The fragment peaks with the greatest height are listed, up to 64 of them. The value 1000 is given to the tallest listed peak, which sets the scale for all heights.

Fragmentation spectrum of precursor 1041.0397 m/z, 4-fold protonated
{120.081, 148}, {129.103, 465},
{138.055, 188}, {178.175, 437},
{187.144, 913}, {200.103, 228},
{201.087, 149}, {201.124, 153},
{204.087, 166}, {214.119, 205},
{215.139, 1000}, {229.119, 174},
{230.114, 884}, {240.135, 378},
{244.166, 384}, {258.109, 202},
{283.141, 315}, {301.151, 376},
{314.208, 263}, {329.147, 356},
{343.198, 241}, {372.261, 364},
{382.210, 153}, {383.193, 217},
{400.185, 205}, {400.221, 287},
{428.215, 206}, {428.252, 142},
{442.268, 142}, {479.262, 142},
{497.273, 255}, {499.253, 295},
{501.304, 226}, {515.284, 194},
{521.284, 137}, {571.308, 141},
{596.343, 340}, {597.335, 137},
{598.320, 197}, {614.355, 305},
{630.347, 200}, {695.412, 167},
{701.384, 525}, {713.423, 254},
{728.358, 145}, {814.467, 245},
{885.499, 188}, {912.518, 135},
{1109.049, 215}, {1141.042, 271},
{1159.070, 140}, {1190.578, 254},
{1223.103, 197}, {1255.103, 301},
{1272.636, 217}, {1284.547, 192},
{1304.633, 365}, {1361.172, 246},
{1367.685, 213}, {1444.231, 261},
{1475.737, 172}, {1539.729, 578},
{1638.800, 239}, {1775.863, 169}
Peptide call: TLVNSVVAQEAVTQIVEVGTM(ox)VTHVGDEN(-nh3)GQAAIAEEKPK (confidence 55%); else TLVNSVVAQEAVTQIVEVGTM(ox)VTHVGDENGQ(-nh3)AAIAEEKPK (confidence 20%); else something else (confidence 25%)
The doubt is over which residue is modified.
Assignments for the leading candidate:
- y1-H2O, 129.10
- a2, 187.14
- AQ internal, 200.10
- EA internal, 201.09
- VT internal, 201.12
- VN internal, 214.12
- b2, 215.14
- VE internal, 229.12
- TQ internal, 230.11
- y2, 244.17
- QE internal, 258.11
- VNS-H2O internal, 283.14
- VNS internal, 301.15
- b3, 314.21
- AQE internal, 329.15
- TQI internal, 343.20
- y3, 372.26
- AQEA internal, 400.19
- VNSV internal, 400.22
- VAQE internal, 428.22
- b4, 428.25
- VTQI internal, 442.27
- b5-H2O, 497.27
- y4, 501.30
- b5, 515.28
- b6-H2O, 596.34
- b6, 614.36
- y5, 630.35
- b7-H2O, 695.41
- y6, 701.38
- b7, 713.42
- y7, 814.47
- y8, 885.50
- b9, 912.52
- y22-CH4SO^2+, 1109.05
- y22^2+, 1141.04
- y23^2+, 1190.58
- y24-CH4SO^2+, 1223.10
- y24^2+, 1255.10
- y25-CH4SO^2+, 1272.64
- y25^2+, 1304.63
- y26^2+, 1361.17
- y13, 1367.69
- y28^2+, 1475.74
- y15, 1539.73
- y16, 1638.80
- y17, 1775.86

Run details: Protein digestion was performed with trypsin. MS2 spectra: HCD, acquired on Orbitrap Fusion Lumos.